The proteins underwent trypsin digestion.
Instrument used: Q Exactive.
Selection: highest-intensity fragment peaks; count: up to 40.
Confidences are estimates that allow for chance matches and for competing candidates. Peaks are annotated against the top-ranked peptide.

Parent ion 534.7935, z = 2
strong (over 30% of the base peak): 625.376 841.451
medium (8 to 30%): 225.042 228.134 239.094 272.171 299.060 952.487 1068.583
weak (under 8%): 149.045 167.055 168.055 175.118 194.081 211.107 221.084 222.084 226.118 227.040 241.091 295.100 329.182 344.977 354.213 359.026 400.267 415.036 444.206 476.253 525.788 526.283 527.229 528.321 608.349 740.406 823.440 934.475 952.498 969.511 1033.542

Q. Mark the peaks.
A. y1 at 175.118, b2-17 at 211.107, int PQ at 226.118, b2 at 228.134, y2 at 272.171, b3 at 329.182, int PQK at 354.213, y3 at 400.267, b4 at 444.206, y8-18^2 at 476.253, prec-18^2 at 525.788, prec-17^2 at 526.283, y4 at 528.321, y5-17 at 608.349, y5 at 625.376, y6 at 740.406, y7-18 at 823.440, y7 at 841.451, y8-17 at 952.487, y8 at 969.511, prec at 1068.583

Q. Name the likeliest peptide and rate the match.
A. VQTDPQKPR
How sure: secure
Alternatives: n/a

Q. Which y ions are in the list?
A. y1, y2, y3, y4, y5, y6, y7 and y8.